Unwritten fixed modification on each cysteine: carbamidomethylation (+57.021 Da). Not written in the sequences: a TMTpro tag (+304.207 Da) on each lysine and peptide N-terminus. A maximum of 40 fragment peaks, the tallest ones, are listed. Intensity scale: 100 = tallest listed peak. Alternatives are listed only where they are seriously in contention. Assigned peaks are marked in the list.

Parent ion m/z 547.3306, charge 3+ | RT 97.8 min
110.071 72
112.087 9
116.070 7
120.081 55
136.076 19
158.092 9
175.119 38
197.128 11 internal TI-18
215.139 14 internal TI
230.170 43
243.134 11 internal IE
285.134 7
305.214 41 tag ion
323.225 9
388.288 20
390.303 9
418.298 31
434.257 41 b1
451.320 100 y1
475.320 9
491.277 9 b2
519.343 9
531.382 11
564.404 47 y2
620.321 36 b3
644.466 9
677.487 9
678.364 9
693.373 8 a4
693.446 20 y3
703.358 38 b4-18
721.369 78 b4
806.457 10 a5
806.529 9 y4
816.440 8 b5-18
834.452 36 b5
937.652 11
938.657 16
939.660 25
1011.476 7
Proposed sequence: EGETIIELK
Est. probability: 99%
Mass error: +0.6 ppm | Backbone bonds with an ion: 8 of 8 | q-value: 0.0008 | From protein: Leukocyte surface antigen CD47 (CD47, Q08722) | Location: 122-130 | Organism: Homo sapiens

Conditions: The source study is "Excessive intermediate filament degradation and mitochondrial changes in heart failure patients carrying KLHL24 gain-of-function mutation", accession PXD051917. Organism of origin: Homo sapiens. The sample was digested using trypsin. Acquisition: HCD on Orbitrap Exploris 480.